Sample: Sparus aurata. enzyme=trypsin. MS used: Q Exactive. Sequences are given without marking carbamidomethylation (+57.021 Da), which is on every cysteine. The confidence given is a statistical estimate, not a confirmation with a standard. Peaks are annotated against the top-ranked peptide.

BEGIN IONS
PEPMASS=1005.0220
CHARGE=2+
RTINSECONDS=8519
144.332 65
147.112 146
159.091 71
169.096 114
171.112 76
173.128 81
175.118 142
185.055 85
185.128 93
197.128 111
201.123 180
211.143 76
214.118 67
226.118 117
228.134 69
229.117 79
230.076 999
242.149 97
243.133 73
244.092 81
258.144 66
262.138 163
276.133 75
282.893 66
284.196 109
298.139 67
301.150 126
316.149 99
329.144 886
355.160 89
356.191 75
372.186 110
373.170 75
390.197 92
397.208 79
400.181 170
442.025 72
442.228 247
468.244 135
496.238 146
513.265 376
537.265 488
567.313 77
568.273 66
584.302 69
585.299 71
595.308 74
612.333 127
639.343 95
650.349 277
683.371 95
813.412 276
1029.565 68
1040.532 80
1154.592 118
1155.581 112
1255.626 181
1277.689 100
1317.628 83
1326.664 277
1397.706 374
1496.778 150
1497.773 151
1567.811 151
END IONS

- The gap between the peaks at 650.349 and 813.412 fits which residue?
  The interval measures 163.063 and matches tyrosine (Y), residue mass 163.063.

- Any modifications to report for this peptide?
  The answer is no.

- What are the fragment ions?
  147.112 y(1)
262.138 y(2)
390.197 y(3)
537.265 y(4)
650.349 y(5)
813.412 y(6)
1040.532 y(8)
1255.626 y(10)
1326.664 y(11)
1397.706 y(12)
1496.778 y(13)
1567.811 y(14)
230.076 b(2)
329.144 b(3)
442.228 b(4)
513.265 b(5)
612.333 b(6)
683.371 b(7)
372.186 y(3)-H2O
373.170 y(3)-NH3
496.238 b(5)-NH3
595.308 b(6)-NH3
301.150 a(3)
171.112 internal-AV
185.128 internal-IA
214.118 internal-NV
228.134 internal-NL
242.149 internal-AVA
244.092 internal-QD
276.133 internal-FQ
284.196 internal-VIA
1497.773 y(13) M+1

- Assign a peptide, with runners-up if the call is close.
  DNVIAVAATNNLYIFQDK
Match probability: 99%
Close rivals: none close

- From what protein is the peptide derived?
  Serine/threonine-protein phosphatase 2A 55 kDa regulatory subunit B (PPP2R2D, A0A671UZX2), residues 434 to 451.

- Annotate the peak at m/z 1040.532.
  The peak at m/z 1040.532 belongs to y(8), i.e. the last 8 residues (NLYIFQDK), charge 1+.

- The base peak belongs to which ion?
  m/z 230.076 is b(2): the first 2 residues (DN), charge 1+.

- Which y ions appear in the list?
  y1, y2, y3, y4, y5, y6, y8, y10, y11, y12, y13 and y14.